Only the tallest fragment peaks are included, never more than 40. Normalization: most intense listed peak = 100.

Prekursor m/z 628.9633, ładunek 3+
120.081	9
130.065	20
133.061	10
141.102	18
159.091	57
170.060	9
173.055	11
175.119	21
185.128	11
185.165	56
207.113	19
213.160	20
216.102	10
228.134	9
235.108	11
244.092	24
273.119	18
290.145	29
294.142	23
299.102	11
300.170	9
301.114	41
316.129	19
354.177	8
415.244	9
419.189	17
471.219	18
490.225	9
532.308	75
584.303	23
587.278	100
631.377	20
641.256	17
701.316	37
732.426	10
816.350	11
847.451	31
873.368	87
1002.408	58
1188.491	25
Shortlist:
#1 GDQVALIWEGDNPAEDR, very high
Modified residues: none
Formula: C80H121N23O30
Error: +1.6 ppm
Matched intensity: 64%
Bond coverage: 14 of 16
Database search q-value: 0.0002
Protein match: Acetyl-coenzyme A synthetase (acsA, A0A2K8UFN0)
Position in protein: 91-107
Taxon: Candidatus Thiodictyon
Measured neutral mass: 1883.868 Da
Labelled peaks:
y5: 587.28
y8: 873.37
y9: 1002.41
immonium W: 159.09
b3: 301.11
y6: 701.32
y2: 290.15
y10: 1188.49
internal-DQ: 244.09
b6: 584.30
y5^2: 294.14
y1: 175.12
internal-WE: 316.13
b5: 471.22
a3: 273.12
y3: 419.19
b2: 173.06
y7: 816.35
internal-AL: 185.13
y4: 490.23
internal-QV: 228.13
internal-IW: 300.17

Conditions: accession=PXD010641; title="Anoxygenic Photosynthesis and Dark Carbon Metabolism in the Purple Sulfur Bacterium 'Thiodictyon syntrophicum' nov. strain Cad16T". Source species: Candidatus Thiodictyon syntrophicum str. Cad16. Cell pellets lysed in sodium deoxycholate, sonicated, digested with iST kit; nanoLC C18 column, Q Exactive DDA, label-free quantification with MaxQuant. Sample conditions: strain: Cad16T; genome: GCA_002813775.1; material: cells from in situ dialysis bag culture; medium: autotrophic Pfennig's medium II; setting: Lake Cadagno chemocline, in situ. The digestion used trypsin. Peptides were fragmented with HCD and the spectra were recorded on Q Exactive.